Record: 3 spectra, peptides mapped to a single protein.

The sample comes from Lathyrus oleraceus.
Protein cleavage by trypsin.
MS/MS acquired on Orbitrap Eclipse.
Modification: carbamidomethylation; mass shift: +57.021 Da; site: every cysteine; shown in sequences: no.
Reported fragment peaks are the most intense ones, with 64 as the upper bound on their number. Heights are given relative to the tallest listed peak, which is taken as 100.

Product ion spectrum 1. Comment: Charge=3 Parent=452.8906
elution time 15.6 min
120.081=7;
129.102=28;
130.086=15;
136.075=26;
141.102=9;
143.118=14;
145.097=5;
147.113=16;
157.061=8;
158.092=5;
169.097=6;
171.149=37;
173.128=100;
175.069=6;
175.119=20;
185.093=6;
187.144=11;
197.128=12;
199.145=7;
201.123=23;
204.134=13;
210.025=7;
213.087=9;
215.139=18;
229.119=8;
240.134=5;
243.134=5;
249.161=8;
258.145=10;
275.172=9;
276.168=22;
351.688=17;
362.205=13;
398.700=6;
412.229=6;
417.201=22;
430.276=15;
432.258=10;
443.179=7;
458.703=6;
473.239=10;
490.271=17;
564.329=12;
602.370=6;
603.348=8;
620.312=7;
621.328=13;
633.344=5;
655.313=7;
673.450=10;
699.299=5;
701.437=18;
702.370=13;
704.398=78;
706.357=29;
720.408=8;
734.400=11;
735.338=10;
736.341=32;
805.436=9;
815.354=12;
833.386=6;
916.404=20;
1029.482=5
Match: VVELTCNEHQK
Probability: 99%
Could also be: none
Peaks accounted for:
120.081=7 ?;
129.102=28 y1-H2O;
130.086=15 y1-NH3;
136.075=26 ?;
141.102=9 ?;
143.118=14 ?;
145.097=5 ?;
147.113=16 y1;
157.061=8 ?;
158.092=5 ?;
169.097=6 ?;
171.149=37 a2;
173.128=100 ?;
175.069=6 ?;
175.119=20 ?;
185.093=6 ?;
187.144=11 ?;
197.128=12 ?;
199.145=7 b2;
201.123=23 ?;
204.134=13 ?;
210.025=7 ?;
213.087=9 ?;
215.139=18 ?;
229.119=8 ?;
240.134=5 ?;
243.134=5 ?;
249.161=8 ?;
258.145=10 y2-NH3;
275.172=9 y2;
276.168=22 ?;
351.688=17 ?;
362.205=13 ?;
398.700=6 ?;
412.229=6 y3;
417.201=22 ?;
430.276=15 ?;
432.258=10 ?;
443.179=7 ?;
458.703=6 y7++;
473.239=10 ?;
490.271=17 ?;
564.329=12 ?;
602.370=6 ?;
603.348=8 ?;
620.312=7 ?;
621.328=13 ?;
633.344=5 ?;
655.313=7 y5;
673.450=10 ?;
699.299=5 ?;
701.437=18 ?;
702.370=13 ?;
704.398=78 ?;
706.357=29 ?;
720.408=8 ?;
734.400=11 ?;
735.338=10 ?;
736.341=32 ?;
805.436=9 ?;
815.354=12 y6;
833.386=6 ?;
916.404=20 y7;
1029.482=5 y8

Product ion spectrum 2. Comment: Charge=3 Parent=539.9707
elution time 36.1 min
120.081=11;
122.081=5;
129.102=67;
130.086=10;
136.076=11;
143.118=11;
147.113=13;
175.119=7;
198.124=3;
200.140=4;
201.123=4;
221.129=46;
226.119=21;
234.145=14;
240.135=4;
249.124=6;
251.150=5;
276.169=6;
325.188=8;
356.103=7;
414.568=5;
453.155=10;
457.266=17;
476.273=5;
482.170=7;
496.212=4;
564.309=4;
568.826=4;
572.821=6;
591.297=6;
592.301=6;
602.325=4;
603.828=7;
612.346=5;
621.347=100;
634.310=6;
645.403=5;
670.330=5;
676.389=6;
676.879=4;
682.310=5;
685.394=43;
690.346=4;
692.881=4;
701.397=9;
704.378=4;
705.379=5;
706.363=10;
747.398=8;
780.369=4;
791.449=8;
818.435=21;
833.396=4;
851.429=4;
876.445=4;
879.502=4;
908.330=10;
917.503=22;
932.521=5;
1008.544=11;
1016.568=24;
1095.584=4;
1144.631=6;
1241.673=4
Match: TFKPQVVALRDESK
Probability: 99%
Could also be: none
Peaks accounted for:
120.081=11 immonium F;
122.081=5 ?;
129.102=67 y1-H2O;
130.086=10 y1-NH3;
136.076=11 ?;
143.118=11 ?;
147.113=13 y1;
175.119=7 ?;
198.124=3 internal PQ-CO;
200.140=4 ?;
201.123=4 ?;
221.129=46 a2;
226.119=21 internal PQ;
234.145=14 y2;
240.135=4 ?;
249.124=6 b2;
251.150=5 ?;
276.169=6 internal FK;
325.188=8 internal PQV;
356.103=7 ?;
414.568=5 y11+++;
453.155=10 ?;
457.266=17 y12+++;
476.273=5 ?;
482.170=7 ?;
496.212=4 ?;
564.309=4 y10-NH3++;
568.826=4 ?;
572.821=6 y10++;
591.297=6 ?;
592.301=6 ?;
602.325=4 b5;
603.828=7 ?;
612.346=5 y11-H2O++;
621.347=100 y11++;
634.310=6 y5;
645.403=5 ?;
670.330=5 ?;
676.389=6 y12-H2O++;
676.879=4 y12-NH3++;
682.310=5 ?;
685.394=43 y12++;
690.346=4 ?;
692.881=4 b12++;
701.397=9 b6;
704.378=4 ?;
705.379=5 ?;
706.363=10 ?;
747.398=8 y6;
780.369=4 ?;
791.449=8 ?;
818.435=21 y7;
833.396=4 ?;
851.429=4 ?;
876.445=4 ?;
879.502=4 ?;
908.330=10 ?;
917.503=22 y8;
932.521=5 ?;
1008.544=11 ?;
1016.568=24 y9;
1095.584=4 ?;
1144.631=6 y10;
1241.673=4 y11

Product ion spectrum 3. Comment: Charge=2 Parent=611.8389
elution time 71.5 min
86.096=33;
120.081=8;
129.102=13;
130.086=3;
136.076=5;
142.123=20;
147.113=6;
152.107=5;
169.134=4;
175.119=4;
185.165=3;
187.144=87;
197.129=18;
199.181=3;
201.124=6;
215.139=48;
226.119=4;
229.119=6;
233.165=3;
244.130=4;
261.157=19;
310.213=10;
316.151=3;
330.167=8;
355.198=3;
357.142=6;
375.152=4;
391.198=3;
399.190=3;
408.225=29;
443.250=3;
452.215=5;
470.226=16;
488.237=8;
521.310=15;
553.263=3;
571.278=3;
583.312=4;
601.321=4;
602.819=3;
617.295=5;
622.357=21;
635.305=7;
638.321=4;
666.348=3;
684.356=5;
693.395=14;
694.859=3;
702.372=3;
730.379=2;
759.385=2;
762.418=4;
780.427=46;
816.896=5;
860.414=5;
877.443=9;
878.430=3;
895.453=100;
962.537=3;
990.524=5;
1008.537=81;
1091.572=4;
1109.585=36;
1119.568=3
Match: ITIDSATLFNK
Probability: 99%
Could also be: none
Peaks accounted for:
86.096=33 immonium L/I;
120.081=8 immonium F;
129.102=13 y1-H2O;
130.086=3 y1-NH3;
136.076=5 ?;
142.123=20 ?;
147.113=6 y1;
152.107=5 ?;
169.134=4 ?;
175.119=4 ?;
185.165=3 ?;
187.144=87 a2;
197.129=18 b2-H2O;
199.181=3 ?;
201.124=6 internal ID-CO;
215.139=48 b2;
226.119=4 ?;
229.119=6 internal ID;
233.165=3 ?;
244.130=4 y2-NH3;
261.157=19 y2;
310.213=10 b3-H2O;
316.151=3 internal IDS;
330.167=8 internal TID;
355.198=3 ?;
357.142=6 ?;
375.152=4 internal DSAT;
391.198=3 y3-NH3;
399.190=3 ?;
408.225=29 y3;
443.250=3 b4;
452.215=5 ?;
470.226=16 ?;
488.237=8 ?;
521.310=15 y4;
553.263=3 ?;
571.278=3 ?;
583.312=4 b6-H2O;
601.321=4 b6;
602.819=3 ?;
617.295=5 ?;
622.357=21 y5;
635.305=7 ?;
638.321=4 ?;
666.348=3 ?;
684.356=5 b7-H2O;
693.395=14 y6;
694.859=3 ?;
702.372=3 b7;
730.379=2 ?;
759.385=2 ?;
762.418=4 y7-H2O;
780.427=46 y7;
816.896=5 ?;
860.414=5 ?;
877.443=9 y8-H2O;
878.430=3 y8-NH3;
895.453=100 y8;
962.537=3 ?;
990.524=5 y9-H2O;
1008.537=81 y9;
1091.572=4 y10-H2O;
1109.585=36 y10;
1119.568=3 ?

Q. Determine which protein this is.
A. 1-deoxy-D-xylulose-5-phosphate reductoisomerase (KIW84_046107, A0A9D4XM75, Pisum sativum).

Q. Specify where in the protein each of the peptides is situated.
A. TFKPQVVALRDESK (122-135), ITIDSATLFNK (282-292), VVELTCNEHQK (426-436).

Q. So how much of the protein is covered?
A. Coverage = 36/467 residues = 8%.